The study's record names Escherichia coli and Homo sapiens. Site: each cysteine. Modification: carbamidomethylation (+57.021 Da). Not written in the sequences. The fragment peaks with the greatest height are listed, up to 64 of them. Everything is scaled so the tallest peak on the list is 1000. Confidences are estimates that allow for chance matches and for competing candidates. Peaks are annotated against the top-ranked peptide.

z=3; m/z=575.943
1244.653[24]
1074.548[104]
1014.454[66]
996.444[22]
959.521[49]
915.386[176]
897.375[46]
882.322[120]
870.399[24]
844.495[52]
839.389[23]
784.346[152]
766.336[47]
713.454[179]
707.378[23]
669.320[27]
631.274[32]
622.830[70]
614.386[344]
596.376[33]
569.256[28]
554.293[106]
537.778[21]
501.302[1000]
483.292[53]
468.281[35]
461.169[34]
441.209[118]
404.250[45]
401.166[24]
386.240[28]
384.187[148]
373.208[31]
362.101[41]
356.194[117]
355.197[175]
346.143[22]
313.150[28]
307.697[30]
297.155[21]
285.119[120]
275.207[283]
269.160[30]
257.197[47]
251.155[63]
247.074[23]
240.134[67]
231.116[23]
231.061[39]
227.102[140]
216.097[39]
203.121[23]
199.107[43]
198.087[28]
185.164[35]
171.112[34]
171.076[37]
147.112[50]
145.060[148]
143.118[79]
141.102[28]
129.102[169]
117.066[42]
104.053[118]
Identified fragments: 147.112 -> y1 +K, 275.207 -> y2 +K, 404.250 -> y3 +E, 501.302 -> y4 +P, 251.155 -> y4++, 614.386 -> y5 +I, 307.697 -> y5++, 713.454 -> y6 +V, 844.495 -> y7 +M, 959.521 -> y8 +D, 1074.548 -> y9 +D, 537.778 -> y9++, 1244.653 -> y11 +GI, 622.830 -> y11++, 145.060 -> b2 +SG, 216.097 -> b3 +A, 882.322 -> b9, 129.102 -> y1-H2O, 257.197 -> y2-H2O, 386.240 -> y3-H2O, 483.292 -> y4-H2O, 596.376 -> y5-H2O, 198.087 -> b3-H2O, 285.119 -> b4-H3PO4, 384.187 -> b5-H3PO4, 441.209 -> b6-H3PO4, 554.293 -> b7-H3PO4, 669.320 -> b8-H3PO4, 784.346 -> b9-H3PO4, 915.386 -> b10-H3PO4, 1014.454 -> b11-H3PO4, 117.066 -> a2, 143.118 -> int. GI-CO, 171.112 -> int. GI, 199.107 -> int. PE-CO, 203.121 -> int. MV-CO, 227.102 -> int. PE, 231.061 -> int. DD, 231.116 -> int. MV, 247.074 -> int. DM, 346.143 -> int. DMV, 355.197 -> int. PEK, 362.101 -> int. DDM, 401.166 -> int. GIDD, 461.169 -> int. DDMV, 468.281 -> int. IPEK, 104.053 -> imm. M
Hits:
1. SGAS[Phospho]VGIDDMVIPEKK: fairly confident
Molecular formula: C70H121N18O28PS
Observed mass: 1724.807 Da